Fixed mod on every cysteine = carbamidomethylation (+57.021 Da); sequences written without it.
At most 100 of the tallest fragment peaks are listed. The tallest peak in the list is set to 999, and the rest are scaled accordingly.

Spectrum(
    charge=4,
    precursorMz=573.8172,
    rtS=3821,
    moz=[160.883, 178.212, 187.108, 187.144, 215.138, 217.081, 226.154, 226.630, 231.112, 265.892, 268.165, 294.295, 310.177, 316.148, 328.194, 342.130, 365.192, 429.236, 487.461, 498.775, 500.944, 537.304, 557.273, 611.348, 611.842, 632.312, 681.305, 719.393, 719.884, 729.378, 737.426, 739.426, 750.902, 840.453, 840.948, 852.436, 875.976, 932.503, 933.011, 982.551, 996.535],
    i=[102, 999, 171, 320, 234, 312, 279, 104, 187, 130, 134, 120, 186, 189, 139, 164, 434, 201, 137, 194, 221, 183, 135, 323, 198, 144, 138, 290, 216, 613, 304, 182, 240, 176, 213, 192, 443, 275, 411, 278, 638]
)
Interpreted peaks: 187.144 [a2]; 215.138 [b2]; 268.165 [PGL internal]; 342.130 [PED internal]; 365.192 [y6++]; 429.236 [b4]; 498.775 [y9++]; 611.348 [y11++]; 719.393 [y13++]; 729.378 [y6]; 840.453 [y14++]; 840.948 [y14++ isotope]; 875.976 [y15++]; 932.503 [y16++]; 933.011 [y16++ isotope]; 996.535 [y9]
Candidates, best first: {"ITDVLAK(gg)SEPKPGLPEDLQK": "strong"}
PTMs: a diglycine remnant of ubiquitin on K7
Chemical formula: C101H170N26O34
Monoisotopic mass: 2291.2373 Da
Precursor error: +1.1 ppm
Backbone bonds with an ion: 8 of 19
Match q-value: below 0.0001
Protein's organism: Homo sapiens
Precursor neutral mass: 2291.240 Da
Order not fixed by the main ion series: I1-T2, D3-V4, S8-E9, P10-K11, P12-L14, P15-K20

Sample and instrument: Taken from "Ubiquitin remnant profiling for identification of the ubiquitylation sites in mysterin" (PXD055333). Sample from Homo sapiens. Sample conditions: strain: HEK293T; material: cells; genotype: mysterin wild type overexpression; extract: K-ε-GG ubiquitin remnant peptide enrichment. Digestion: trypsin. Instrument used: Orbitrap Fusion Lumos. Fragmentation used: HCD.